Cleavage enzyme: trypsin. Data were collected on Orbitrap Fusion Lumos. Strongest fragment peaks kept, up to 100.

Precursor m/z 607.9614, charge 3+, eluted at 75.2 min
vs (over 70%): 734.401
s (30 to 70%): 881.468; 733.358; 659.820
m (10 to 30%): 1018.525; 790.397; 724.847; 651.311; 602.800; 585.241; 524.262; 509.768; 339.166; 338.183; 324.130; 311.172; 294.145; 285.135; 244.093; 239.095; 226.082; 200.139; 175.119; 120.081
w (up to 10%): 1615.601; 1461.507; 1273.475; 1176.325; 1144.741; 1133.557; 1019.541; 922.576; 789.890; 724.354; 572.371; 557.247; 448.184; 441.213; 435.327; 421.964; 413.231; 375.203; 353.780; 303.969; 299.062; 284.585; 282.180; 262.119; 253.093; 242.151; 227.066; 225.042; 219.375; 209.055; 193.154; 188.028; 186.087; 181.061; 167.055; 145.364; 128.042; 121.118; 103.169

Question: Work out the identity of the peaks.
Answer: 175.119 [y1]; 338.183 [y2]; 524.262 [y3]; 734.401 [y5]; 881.468 [y6]; 1018.525 [y7]; 509.768 [y7^2+]; 1133.557 [y8]; 602.800 [y9^2+]; 659.820 [y10^2+]; 733.358 [y11^2+]; 789.890 [y12^2+]; 244.093 [b2]; 651.311 [y10-NH3^2+]; 724.354 [y11-H2O^2+]; 724.847 [y11-NH3^2+]; 226.082 [b2-H2O]; 227.066 [b2-NH3]; 339.166 [b3-H2O]; 186.087 [internal NA]; 253.093 [internal DH]; 262.119 [internal FN]; 285.135 [internal HF]; 324.130 [internal ADH]; 375.203 [internal NIF]; 448.184 [internal FNAD]; 120.081 [Imm-F]; 790.397 [y12^2+ M+1]

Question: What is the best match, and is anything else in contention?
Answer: ENIFNADHFPLWYR
Match confidence: confident
Alternative assignments: none

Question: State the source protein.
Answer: Voltage-dependent calcium channel subunit alpha-2/delta-3 (CACNA2D3, Q8IZS8), residues 758 to 771.

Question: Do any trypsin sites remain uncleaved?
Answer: The peptide contains none.

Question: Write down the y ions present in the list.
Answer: y1, y2, y3, y5, y6, y7, y8, y9, y10, y11 and y12.

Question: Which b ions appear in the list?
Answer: b2.